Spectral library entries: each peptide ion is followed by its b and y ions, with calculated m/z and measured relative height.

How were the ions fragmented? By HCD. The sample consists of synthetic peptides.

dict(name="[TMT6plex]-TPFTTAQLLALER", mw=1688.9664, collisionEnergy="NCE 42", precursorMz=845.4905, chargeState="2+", msms={
    175.119: (829, "y1"),
    304.162: (100, "y2"),
    331.218: (999, "b1"),
    417.246: (110, "y3"),
    488.283: (210, "y4"),
    575.339: (140, "b3"),
    601.367: (160, "y5"),
    676.387: (150, "b4"),
    714.451: (120, "y6"),
    777.434: (170, "b5"),
    842.509: (100, "y7"),
    848.472: (190, "b6"),
    913.547: (180, "y8"),
    976.530: (320, "b7"),
    1014.594: (190, "y9"),
    1089.614: (120, "b8"),
    1115.642: (190, "y10"),
    1202.698: (40, "b9"),
    1262.710: (140, "y11"),
    1273.735: (30, "b10"),
    1359.763: (789, "y12")
})

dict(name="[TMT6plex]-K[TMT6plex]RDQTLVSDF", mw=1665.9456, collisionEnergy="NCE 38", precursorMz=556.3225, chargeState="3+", msms={
    166.086: (969, "y1"),
    281.113: (330, "y2"),
    294.218: (10, "b1^2+"),
    368.145: (30, "y3"),
    372.268: (50, "b2^2+"),
    429.782: (400, "b3^2+"),
    493.811: (70, "b4^2+"),
    544.335: (519, "b5^2+"),
    600.877: (999, "b6^2+"),
    650.411: (380, "b7^2+"),
    693.927: (150, "b8^2+"),
    751.441: (549, "b9^2+"),
    1200.746: (10, "b6")
})

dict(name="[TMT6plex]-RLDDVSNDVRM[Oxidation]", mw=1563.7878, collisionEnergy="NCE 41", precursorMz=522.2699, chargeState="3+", msms={
    166.053: (50, "y1"),
    193.639: (70, "b1^2+"),
    250.181: (10, "b2^2+"),
    307.695: (460, "b3^2+"),
    365.208: (649, "b4^2+"),
    386.271: (20, "b1"),
    414.742: (50, "b5^2+"),
    421.223: (100, "y3"),
    458.258: (120, "b6^2+"),
    499.355: (10, "b2"),
    515.280: (150, "b7^2+"),
    572.793: (999, "b8^2+"),
    614.382: (30, "b3"),
    622.328: (70, "b9^2+"),
    729.409: (110, "b4"),
    737.325: (20, "y6"),
    828.478: (30, "b5"),
    836.393: (20, "y7"),
    915.510: (30, "b6"),
    1029.553: (20, "b7"),
    1144.580: (70, "b8")
})

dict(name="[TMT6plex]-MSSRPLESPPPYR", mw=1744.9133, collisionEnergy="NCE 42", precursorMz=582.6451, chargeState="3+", msms={
    175.119: (619, "y1"),
    266.648: (50, "y4^2+"),
    315.174: (50, "y5^2+"),
    338.182: (30, "y2"),
    346.192: (140, "b4^2+"),
    361.211: (140, "b1"),
    394.718: (20, "b5^2+"),
    435.235: (110, "y3"),
    448.243: (120, "b2"),
    451.260: (110, "b6^2+"),
    479.753: (10, "y8^2+"),
    515.781: (410, "b7^2+"),
    528.280: (10, "y9^2+"),
    532.288: (230, "y4"),
    535.275: (110, "b3"),
    559.297: (999, "b8^2+"),
    606.330: (10, "y10^2+"),
    607.824: (90, "b9^2+"),
    629.341: (300, "y5"),
    649.846: (10, "y11^2+"),
    656.350: (100, "b10^2+"),
    691.376: (20, "b4"),
    693.362: (30, "y12^2+"),
    704.876: (20, "b11^2+"),
    716.373: (200, "y6"),
    786.408: (30, "b12^2+"),
    845.415: (90, "y7"),
    958.499: (30, "y8"),
    1055.552: (130, "y9")
})

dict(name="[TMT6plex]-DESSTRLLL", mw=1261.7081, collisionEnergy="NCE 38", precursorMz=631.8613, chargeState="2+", msms={
    132.102: (70, "y1"),
    245.186: (230, "y2"),
    345.197: (559, "b1"),
    453.230: (999, "b6^2+"),
    474.240: (340, "b2"),
    509.772: (270, "b7^2+"),
    514.371: (60, "y4"),
    561.272: (290, "b3"),
    566.314: (410, "b8^2+"),
    615.419: (60, "y5"),
    648.304: (430, "b4"),
    702.451: (70, "y6"),
    749.352: (150, "b5"),
    789.483: (260, "y7"),
    905.453: (10, "b6"),
    918.525: (410, "y8")
})

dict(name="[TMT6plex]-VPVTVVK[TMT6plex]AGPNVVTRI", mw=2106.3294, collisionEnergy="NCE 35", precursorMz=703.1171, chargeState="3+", msms={
    329.239: (999, "b1"),
    591.405: (160, "b7^2+"),
    626.407: (40, "b4"),
    626.923: (120, "b8^2+"),
    642.404: (80, "y10^2+"),
    655.434: (80, "b9^2+"),
    691.938: (80, "y11^2+"),
    741.472: (40, "y12^2+"),
    760.982: (40, "b11^2+"),
    791.996: (80, "y13^2+"),
    798.483: (40, "y7"),
    810.516: (40, "b12^2+"),
    855.505: (80, "y8"),
    890.056: (879, "y15^2+"),
    926.542: (80, "y9")
})

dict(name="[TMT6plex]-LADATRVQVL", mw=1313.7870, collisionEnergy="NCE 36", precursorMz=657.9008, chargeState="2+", msms={
    132.102: (60, "y1"),
    231.170: (160, "y2"),
    343.254: (450, "b1"),
    359.229: (30, "y3"),
    414.291: (190, "b2"),
    429.256: (320, "b6^2+"),
    478.790: (60, "b7^2+"),
    529.318: (999, "b3"),
    542.819: (430, "b8^2+"),
    592.353: (210, "b9^2+"),
    600.355: (280, "b4"),
    614.398: (40, "y5"),
    701.403: (150, "b5"),
    715.446: (60, "y6"),
    786.483: (789, "y7"),
    901.510: (130, "y8"),
    972.547: (370, "y9")
})

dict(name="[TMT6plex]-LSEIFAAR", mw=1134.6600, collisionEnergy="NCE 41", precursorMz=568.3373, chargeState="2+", msms={
    175.119: (999, "y1"),
    246.156: (90, "y2"),
    317.193: (90, "y3"),
    343.254: (250, "b1"),
    430.286: (130, "b2"),
    464.262: (100, "y4"),
    559.329: (859, "b3"),
    577.346: (250, "y5"),
    672.413: (689, "b4"),
    706.388: (60, "y6"),
    793.420: (260, "y7"),
    819.481: (350, "b5"),
    890.518: (140, "b6")
})

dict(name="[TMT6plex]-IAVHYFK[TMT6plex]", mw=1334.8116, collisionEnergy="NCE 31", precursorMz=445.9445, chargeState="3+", msms={
    325.713: (490, "b4^2+"),
    343.254: (40, "b1"),
    343.707: (10, "y3^2+"),
    376.276: (340, "y1"),
    407.245: (80, "b5^2+"),
    412.237: (90, "y4^2+"),
    414.291: (310, "b2"),
    480.779: (10, "b6^2+"),
    513.360: (999, "b3"),
    523.344: (739, "y2"),
    650.419: (210, "b4"),
    686.407: (549, "y3"),
    823.466: (30, "y4")
})

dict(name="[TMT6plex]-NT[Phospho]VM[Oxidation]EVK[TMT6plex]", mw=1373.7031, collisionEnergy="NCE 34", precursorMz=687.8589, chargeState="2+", msms={
    344.213: (779, "b1"),
    376.276: (999, "y1"),
    475.344: (599, "y2"),
    525.227: (659, "b2"),
    604.387: (370, "y3"),
    624.296: (90, "b3"),
    751.422: (390, "y4"),
    771.331: (70, "b4"),
    850.491: (589, "y5"),
    900.374: (70, "b5"),
    999.442: (80, "b6")
})

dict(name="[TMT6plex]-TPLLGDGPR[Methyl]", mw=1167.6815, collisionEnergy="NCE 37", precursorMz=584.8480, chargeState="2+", msms={
    189.135: (120, "y1"),
    286.187: (20, "y2"),
    331.218: (400, "b1"),
    343.209: (999, "y3"),
    515.257: (30, "y5"),
    541.355: (90, "b3"),
    628.341: (30, "y6"),
    654.439: (60, "b4"),
    711.460: (20, "b5"),
    741.425: (20, "y7"),
    826.487: (200, "b6"),
    838.478: (200, "y8"),
    883.509: (40, "b7")
})

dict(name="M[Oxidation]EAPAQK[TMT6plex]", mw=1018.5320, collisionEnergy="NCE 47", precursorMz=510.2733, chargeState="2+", msms={
    277.085: (736, "b2"),
    336.716: (105, "y4^2+"),
    348.122: (400, "b3"),
    376.276: (768, "y1"),
    504.334: (768, "y2"),
    575.371: (799, "y3"),
    672.424: (999, "y4"),
    743.461: (74, "y5")
})

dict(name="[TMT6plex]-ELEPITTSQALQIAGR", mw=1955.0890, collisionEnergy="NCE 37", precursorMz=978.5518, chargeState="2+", msms={
    175.119: (130, "y1"),
    232.140: (40, "y2"),
    303.178: (80, "y3"),
    359.213: (859, "b1"),
    416.262: (70, "y4"),
    472.297: (500, "b2"),
    544.320: (60, "y5"),
    601.339: (999, "b3"),
    657.404: (70, "y6"),
    678.386: (10, "y13^2+"),
    698.392: (130, "b4"),
    728.441: (80, "y7"),
    811.476: (200, "b5"),
    856.500: (40, "y8"),
    912.524: (120, "b6"),
    943.532: (110, "y9"),
    1013.572: (50, "b7"),
    1044.580: (120, "y10"),
    1100.604: (40, "b8"),
    1145.627: (220, "y11"),
    1228.662: (50, "b9"),
    1258.711: (80, "y12"),
    1299.699: (70, "b10"),
    1355.764: (989, "y13"),
    1412.783: (40, "b11"),
    1484.807: (170, "y14"),
    1540.842: (20, "b12"),
    1597.891: (170, "y15")
})

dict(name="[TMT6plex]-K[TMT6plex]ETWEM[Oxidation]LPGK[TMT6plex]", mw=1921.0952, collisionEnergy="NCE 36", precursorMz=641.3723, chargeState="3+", msms={
    265.679: (190, "y3^2+"),
    294.218: (20, "b1^2+"),
    322.221: (10, "y4^2+"),
    358.739: (80, "b2^2+"),
    376.276: (110, "y1"),
    409.263: (120, "b3^2+"),
    433.297: (160, "y2"),
    502.302: (110, "b4^2+"),
    530.350: (999, "y3"),
    566.824: (569, "b5^2+"),
    587.428: (20, "b1"),
    640.341: (300, "b6^2+"),
    643.434: (100, "y4"),
    696.883: (80, "b7^2+"),
    716.471: (30, "b2"),
    790.469: (20, "y5"),
    817.518: (30, "b3"),
    919.512: (20, "y6"),
    1003.598: (20, "b4"),
    1132.640: (70, "b5"),
    1279.676: (20, "b6"),
    1392.760: (10, "b7"),
    1546.834: (10, "b9")
})